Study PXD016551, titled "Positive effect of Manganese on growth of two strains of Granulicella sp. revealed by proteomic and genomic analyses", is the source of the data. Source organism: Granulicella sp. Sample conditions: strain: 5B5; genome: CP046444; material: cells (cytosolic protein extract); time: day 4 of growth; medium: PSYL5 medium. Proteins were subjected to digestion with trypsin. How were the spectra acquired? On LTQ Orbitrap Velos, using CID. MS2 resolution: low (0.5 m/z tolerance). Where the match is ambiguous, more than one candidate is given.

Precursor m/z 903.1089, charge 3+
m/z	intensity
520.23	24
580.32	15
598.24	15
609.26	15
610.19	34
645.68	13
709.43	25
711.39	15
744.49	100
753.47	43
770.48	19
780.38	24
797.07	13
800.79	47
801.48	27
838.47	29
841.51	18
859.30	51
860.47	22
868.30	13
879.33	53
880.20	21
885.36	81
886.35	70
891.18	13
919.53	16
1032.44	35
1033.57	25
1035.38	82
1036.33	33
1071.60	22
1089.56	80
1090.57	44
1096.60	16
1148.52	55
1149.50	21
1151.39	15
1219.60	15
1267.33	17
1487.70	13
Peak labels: y4 (520.23) | y9 (1032.44) | y10 (1089.56) | y13^2 (709.43) | b5 (580.32) | b8 (879.33) | b10 (1035.38) | b11 (1148.52) | b12 (1219.60) | b15^2 (753.47) | b17^2 (838.47) | b23^2 (1151.39) | b25^2 (1267.33) | y10-H2O (1071.60) | b15-H2O (1487.70) | b15-H2O^2 (744.49) | b16-H2O^2 (800.79) | b13^2 or y12^2 (645.68) | y15^2 or b7 (780.38) | b8+i (880.20) | y9+i (1033.57) | b10+i (1036.33) | y10+i (1090.57) | b11+i (1149.50)
Sequences that fit:
* M(+15.99)VEM(+15.99)GEAVGVIAAQSIGEPGTQLTMR [good, 90%]
Chemical formula: C112H191N31O40S3; Intensity explained: 66%; Bond coverage: 12 of 25